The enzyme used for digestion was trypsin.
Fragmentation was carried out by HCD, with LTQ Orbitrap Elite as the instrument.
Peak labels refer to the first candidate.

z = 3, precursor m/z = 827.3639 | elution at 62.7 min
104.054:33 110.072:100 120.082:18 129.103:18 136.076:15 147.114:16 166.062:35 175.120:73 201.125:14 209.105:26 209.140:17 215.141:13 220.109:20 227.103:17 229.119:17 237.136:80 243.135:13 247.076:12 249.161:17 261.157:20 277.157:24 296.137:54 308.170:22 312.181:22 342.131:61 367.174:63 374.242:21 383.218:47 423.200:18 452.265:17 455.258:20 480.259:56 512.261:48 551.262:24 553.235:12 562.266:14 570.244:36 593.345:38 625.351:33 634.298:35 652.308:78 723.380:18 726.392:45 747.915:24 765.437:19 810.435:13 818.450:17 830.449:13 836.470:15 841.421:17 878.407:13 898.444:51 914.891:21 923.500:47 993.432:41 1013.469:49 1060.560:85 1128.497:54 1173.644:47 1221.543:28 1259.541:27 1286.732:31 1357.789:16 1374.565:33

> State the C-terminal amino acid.
Arginine, written R.

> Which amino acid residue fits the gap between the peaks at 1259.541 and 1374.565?
That is a gap of 115.024, so it matches aspartate (D) (residue mass 115.027).

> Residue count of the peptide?
Its length is 22 residues.

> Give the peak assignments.
175.120 -> y1 +R, 312.181 -> y2 +H, 383.218 -> y3 +A, 512.261 -> y4 +E, 625.351 -> y5 +I, 726.392 -> y6 +T, 841.421 -> y7 +D, 898.444 -> y8 +G, 1013.469 -> y9 +D, 1128.497 -> y10 +D, 1259.541 -> y11 +M, 1374.565 -> y12 +D, 914.891 -> y16²⁺, 237.136 -> b2 +VH, 308.170 -> b3 +A, 423.200 -> b4 +D, 551.262 -> b5 +Q, 652.308 -> b6 +T, 878.407 -> b8 +PE, 993.432 -> b9 +D, 1221.543 -> b11 +LD, 634.298 -> b6-H2O, 209.140 -> a2, 201.125 -> int(DL-CO), 209.105 -> int(HA), 215.141 -> int(TI), 227.103 -> int(PE), 229.119 -> int(DL), 243.135 -> int(IE), 247.076 -> int(DM), 342.131 -> int(PED), 570.244 -> int(PEDLD), 104.054 -> Imm-M, 110.072 -> Imm-H

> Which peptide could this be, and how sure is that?
- VHADQTPEDLDMDDGDTIEAHR	0.99
Probably mixed in: TGHALLHSLYGQSLR [z=2] - 296.137 -> b3, 367.174 -> b4, 480.259 -> b5, 593.345 -> b6, 723.380 -> y6, 836.470 -> y7, 923.500 -> y8, 1060.560 -> y9, 1173.644 -> y10, 1286.732 -> y11